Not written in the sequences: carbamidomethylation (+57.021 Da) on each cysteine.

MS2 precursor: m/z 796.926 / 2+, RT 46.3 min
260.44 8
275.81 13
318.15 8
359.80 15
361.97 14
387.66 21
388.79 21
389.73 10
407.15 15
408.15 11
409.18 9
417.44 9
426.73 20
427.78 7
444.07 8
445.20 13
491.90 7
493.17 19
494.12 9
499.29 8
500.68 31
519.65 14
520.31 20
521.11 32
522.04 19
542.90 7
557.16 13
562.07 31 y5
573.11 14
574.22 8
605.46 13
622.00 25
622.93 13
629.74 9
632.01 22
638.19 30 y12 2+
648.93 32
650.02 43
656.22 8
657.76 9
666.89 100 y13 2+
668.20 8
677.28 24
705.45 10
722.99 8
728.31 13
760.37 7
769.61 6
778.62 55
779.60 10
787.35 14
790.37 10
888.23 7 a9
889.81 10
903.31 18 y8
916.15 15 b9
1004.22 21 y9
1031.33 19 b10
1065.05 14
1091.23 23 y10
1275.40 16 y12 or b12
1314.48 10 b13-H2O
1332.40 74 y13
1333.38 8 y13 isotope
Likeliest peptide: FIGPSSTIIDLMGNK (high, 99%)
Modifications: none; Share of listed intensity explained: 33%; Protein match: Biotin carboxylase (C8U37_10971, A0A2T5IKF4); Location: 102-116; Species: Trichococcus patagoniensis

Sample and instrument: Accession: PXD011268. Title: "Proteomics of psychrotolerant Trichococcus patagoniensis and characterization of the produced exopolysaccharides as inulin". Derived from Trichococcus patagoniensis. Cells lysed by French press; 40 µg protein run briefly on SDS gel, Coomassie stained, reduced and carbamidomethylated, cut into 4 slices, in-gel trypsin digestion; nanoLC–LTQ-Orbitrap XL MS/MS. Experimental condition: strain: DSM 18806T; material: cells; treatment: growth at 30 °C; extract: French press lysate, in-gel tryptic digest; fraction: gel slice b. Proteins were subjected to digestion with trypsin. Tandem mass spectra were obtained by CID. Fragments were measured at unit resolution, so match them within 0.5 m/z.